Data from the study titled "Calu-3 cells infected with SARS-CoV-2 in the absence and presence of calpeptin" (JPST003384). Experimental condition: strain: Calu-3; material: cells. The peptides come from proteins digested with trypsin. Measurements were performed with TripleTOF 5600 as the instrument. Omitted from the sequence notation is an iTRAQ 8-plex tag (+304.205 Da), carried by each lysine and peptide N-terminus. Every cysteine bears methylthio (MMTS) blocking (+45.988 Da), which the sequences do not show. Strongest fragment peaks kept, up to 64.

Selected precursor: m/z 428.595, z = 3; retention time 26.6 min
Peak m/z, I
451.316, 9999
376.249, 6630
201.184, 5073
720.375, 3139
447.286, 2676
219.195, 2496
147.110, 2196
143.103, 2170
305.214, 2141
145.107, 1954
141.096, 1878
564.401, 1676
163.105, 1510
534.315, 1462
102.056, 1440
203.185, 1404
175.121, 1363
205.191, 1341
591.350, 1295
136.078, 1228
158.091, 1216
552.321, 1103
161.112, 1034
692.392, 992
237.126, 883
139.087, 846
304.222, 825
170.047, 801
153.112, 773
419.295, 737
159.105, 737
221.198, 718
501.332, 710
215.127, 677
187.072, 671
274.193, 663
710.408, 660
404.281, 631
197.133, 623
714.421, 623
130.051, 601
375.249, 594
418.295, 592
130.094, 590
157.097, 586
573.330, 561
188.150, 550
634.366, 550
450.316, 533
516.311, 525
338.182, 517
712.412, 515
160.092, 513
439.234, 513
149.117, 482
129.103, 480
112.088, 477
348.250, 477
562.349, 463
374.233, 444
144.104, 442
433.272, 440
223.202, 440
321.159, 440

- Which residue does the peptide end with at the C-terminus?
  K, lysine.

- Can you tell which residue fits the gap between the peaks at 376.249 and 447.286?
  A residue mass of 71.037, that of alanine (A), matches the observed gap of 71.037.

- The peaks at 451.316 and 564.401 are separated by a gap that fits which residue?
  Difference 113.085, in line with leucine or isoleucine (L/I) (residue mass 113.084).

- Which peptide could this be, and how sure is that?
  AASGEIK (confidence 99%)

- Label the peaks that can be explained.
  451.316: y1
376.249: b1
720.375: b5
447.286: b2
305.214: intact tag
564.401: y2
534.315: b3
102.056: imm E
419.295: a2
274.193: y2-NH3++
573.330: b4-H2O
516.311: b3-H2O
348.250: a1

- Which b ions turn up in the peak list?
  b1, b2, b3 and b5.

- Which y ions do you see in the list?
  y1 and y2.

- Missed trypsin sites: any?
  The peptide contains none.

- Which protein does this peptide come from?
  Isopentenyl-diphosphate Delta-isomerase 1 (IDI1, Q13907), residues 186 to 192.